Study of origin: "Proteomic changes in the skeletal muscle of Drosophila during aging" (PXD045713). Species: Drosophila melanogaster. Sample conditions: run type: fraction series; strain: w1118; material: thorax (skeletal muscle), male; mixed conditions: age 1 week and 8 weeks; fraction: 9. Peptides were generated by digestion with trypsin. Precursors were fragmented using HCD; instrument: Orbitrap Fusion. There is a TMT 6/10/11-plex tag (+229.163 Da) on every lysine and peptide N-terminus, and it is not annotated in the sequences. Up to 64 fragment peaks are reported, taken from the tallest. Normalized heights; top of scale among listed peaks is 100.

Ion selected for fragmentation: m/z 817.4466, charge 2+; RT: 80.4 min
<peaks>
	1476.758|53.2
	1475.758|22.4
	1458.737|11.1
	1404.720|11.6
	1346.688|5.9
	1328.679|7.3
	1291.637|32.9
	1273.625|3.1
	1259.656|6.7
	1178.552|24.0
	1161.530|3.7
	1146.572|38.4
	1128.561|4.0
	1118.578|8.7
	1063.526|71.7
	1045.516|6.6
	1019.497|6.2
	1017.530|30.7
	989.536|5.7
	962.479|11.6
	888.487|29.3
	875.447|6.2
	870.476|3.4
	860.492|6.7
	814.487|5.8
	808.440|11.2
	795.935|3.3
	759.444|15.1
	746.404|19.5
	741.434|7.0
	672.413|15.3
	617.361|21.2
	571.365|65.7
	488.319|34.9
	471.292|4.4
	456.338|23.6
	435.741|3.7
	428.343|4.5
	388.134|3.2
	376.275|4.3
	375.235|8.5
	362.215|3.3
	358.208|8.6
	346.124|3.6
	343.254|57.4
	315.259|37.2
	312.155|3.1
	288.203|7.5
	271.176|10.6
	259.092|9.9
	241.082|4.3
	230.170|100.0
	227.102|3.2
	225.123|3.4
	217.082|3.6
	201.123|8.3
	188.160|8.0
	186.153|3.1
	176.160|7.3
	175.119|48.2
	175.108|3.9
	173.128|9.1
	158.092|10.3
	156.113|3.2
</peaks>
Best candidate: LLDTSEEELSLR [almost certain, 99%]
Modifications: only the fixed ones
Molecular formula: C67[13C]4H121N16[15N]O26
Monoisotopic mass: 1632.8773 Da
Mass error: +0.8 ppm
Backbone bonds with an ion: 11 of 11
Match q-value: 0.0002
Neutral mass: 1632.879 Da
Peak identities: 175.119 [y1] | 288.203 [y2] | 375.235 [y3] | 488.319 [y4] | 617.361 [y5] | 746.404 [y6] | 875.447 [y7] | 962.479 [y8] | 1063.526 [y9] | 1178.552 [y10] | 1291.637 [y11] | 343.254 [b1] | 456.338 [b2] | 571.365 [b3] | 672.413 [b4] | 759.444 [b5] | 888.487 [b6] | 1017.530 [b7] | 1146.572 [b8] | 1259.656 [b9] | 1346.688 [b10] | 158.092 [y1-NH3] | 271.176 [y2-NH3] | 358.208 [y3-NH3] | 471.292 [y4-NH3] | 1045.516 [y9-H2O] | 1161.530 [y10-NH3] | 1273.625 [y11-H2O] | 741.434 [b5-H2O] | 870.476 [b6-H2O] | 1128.561 [b8-H2O] | 1328.679 [b10-H2O] | 315.259 [a1] | 428.343 [a2] | 860.492 [a6] | 989.536 [a7] | 1118.578 [a8] | 808.440 [p-H2O 2+] | 173.128 [int. LS-CO] | 201.123 [int. LS] | 217.082 [int. DT] | 241.082 [int. EE-H2O] | 259.092 [int. EE] | 346.124 [int. SEE] | 388.134 [int. EEE] | 230.170 [intact tag]